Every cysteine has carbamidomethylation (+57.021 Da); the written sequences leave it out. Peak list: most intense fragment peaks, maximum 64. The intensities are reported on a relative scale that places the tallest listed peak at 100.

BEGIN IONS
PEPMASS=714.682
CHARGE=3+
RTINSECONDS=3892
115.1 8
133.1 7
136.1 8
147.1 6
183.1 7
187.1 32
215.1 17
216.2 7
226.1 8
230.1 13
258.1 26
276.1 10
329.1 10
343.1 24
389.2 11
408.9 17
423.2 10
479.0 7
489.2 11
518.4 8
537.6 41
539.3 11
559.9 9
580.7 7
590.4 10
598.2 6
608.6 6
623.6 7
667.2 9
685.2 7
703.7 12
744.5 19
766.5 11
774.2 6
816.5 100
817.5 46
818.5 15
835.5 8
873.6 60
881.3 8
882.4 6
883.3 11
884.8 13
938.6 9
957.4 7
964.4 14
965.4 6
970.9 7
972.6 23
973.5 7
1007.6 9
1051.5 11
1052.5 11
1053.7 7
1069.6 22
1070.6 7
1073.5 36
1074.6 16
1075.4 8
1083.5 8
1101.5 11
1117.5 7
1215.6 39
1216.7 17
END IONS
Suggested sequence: LPPQSSGVDTSPCPNSPVFR
How sure: highly likely, 90%
PTMs: only the fixed ones | Calculated monoisotopic mass: 2141.0212 Da | Bond coverage: 7 of 19 | Protein match: Breast cancer anti-estrogen resistance protein 3 (BCAR3, O75815) | Order not shown by the fragments: L1-G7, P12-C13, P14-S16, P17-R20
Peak labels: 183.1: a2; 408.9: y7(2+); 518.4: y4; 537.6: y9(2+); 580.7: y10(2+); 667.2: b7; 766.5: b8; 816.5: y7; 817.5: y7 M+1; 881.3: b9; 964.4: b10-18; 965.4: b10-18 M+1; 1051.5: b11-18; 1069.6: b11; 1070.6: b11 M+1; 1073.5: y9; 1074.6: y9 M+1

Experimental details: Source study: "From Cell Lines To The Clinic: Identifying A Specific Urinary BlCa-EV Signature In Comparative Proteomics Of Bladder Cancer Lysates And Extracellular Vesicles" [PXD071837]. Sample organism: Homo sapiens. Proteins were cut into peptides with trypsin. Acquired on Orbitrap Eclipse with HCD. Expect fragment mass errors of up to 0.5 m/z.